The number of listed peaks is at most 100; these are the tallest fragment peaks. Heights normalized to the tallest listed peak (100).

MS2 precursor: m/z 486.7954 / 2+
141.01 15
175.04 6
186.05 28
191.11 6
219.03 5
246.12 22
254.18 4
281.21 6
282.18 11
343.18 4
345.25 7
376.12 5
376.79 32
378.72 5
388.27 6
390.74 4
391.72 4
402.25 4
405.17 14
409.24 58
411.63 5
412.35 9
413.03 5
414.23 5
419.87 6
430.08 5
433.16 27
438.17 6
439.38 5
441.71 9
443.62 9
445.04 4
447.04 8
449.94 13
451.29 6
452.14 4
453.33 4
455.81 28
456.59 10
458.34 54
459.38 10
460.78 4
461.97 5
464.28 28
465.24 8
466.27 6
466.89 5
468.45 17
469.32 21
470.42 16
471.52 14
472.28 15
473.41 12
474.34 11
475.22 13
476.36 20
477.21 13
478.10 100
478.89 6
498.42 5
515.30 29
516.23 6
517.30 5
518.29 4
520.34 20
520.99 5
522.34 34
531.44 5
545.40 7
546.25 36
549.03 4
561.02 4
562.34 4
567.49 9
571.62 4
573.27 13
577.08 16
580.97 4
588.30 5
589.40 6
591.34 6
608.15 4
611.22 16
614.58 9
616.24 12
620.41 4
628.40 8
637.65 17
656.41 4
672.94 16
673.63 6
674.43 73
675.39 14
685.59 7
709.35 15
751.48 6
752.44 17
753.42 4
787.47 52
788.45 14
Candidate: K[Carbamidomethyl]LTDIGIR
Chance of being right: 0.55
Alternative assignments: [Carbamidomethyl]-KLTDIGIR [0.35]
Protein: Long-chain specific acyl-CoA dehydrogenase, mitochondrial (Acadl, A0A0R4J083)
Location: 43-50
Protein's organism: Mus musculus
Fragment assignments, assuming the first:
m/z 175.04: y1+
m/z 281.21: b2-H2O+
m/z 282.18: b2-NH3+
m/z 345.25: y3+
m/z 458.34: y4+
m/z 459.38: y4+ 13C
m/z 478.10: p-H2O++
m/z 515.30: b4+
m/z 516.23: b4+ 13C
m/z 573.27: y5+
m/z 628.40: b5+
m/z 656.41: y6-H2O+
m/z 674.43: y6+
m/z 675.39: y6+ 13C
m/z 787.47: y7+
m/z 788.45: y7+ 13C

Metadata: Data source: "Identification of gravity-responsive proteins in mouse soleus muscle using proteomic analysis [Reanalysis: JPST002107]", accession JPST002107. Organism(s): Mus musculus. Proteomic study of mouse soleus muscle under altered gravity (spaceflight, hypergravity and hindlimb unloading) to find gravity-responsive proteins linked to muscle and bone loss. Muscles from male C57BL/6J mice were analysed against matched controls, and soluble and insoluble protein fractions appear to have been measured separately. The proteins had been digested by trypsin. Fragmentation was carried out by CID, with LTQ Orbitrap Elite as the instrument. Expect fragment mass errors of up to 0.5 m/z.